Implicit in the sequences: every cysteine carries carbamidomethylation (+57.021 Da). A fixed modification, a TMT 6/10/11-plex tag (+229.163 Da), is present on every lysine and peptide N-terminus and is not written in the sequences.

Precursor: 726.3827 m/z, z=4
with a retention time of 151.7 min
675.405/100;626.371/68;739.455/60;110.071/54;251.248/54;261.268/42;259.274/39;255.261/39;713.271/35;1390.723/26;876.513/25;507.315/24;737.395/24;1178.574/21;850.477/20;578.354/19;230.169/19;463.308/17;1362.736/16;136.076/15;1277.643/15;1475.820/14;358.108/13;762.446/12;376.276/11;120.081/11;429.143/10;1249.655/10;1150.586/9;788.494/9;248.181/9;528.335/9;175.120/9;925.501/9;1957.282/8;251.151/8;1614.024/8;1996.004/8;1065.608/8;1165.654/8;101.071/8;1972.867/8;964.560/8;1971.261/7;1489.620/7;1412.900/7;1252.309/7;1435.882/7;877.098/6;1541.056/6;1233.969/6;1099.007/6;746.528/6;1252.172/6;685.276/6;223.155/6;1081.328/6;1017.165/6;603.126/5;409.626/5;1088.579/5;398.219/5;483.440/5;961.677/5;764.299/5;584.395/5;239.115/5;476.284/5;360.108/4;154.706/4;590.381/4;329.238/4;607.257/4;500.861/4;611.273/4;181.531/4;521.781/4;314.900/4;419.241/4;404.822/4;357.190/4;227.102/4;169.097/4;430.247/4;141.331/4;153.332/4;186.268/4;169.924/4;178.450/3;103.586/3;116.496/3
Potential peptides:
#1 LANPHYQPEMQAQTTLINFTVTR - very likely
Molecular formula: C126[13C]4H205N34[15N]O38S | Theoretical neutral mass: 2901.5010 Da | Intensity explained: 17% | Cleavages seen: 8 of 22 | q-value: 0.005
Peak identities: 175.120 = y1, 476.284 = y4, 737.395 = y6, 850.477 = y7, 1165.654 = y10, 528.335 = b3, 762.446 = b5, 925.501 = b6, 101.071 = imm. Q, 110.071 = imm. H, 120.081 = imm. F, 136.076 = imm. Y, 230.169 = cleaved tag

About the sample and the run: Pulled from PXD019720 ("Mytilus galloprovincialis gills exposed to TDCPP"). The sample material stems from Mytilus galloprovincialis. Conditions of this sample: run type: fraction series; material: gills; mixed conditions: control, solvent control (acetone) and TDCPP 10 µg/L at 7 and 28 days; extract: high pH reversed-phase peptide fraction; fraction: fraction 7. Protease: trypsin. Acquisition was done on LTQ Orbitrap Elite.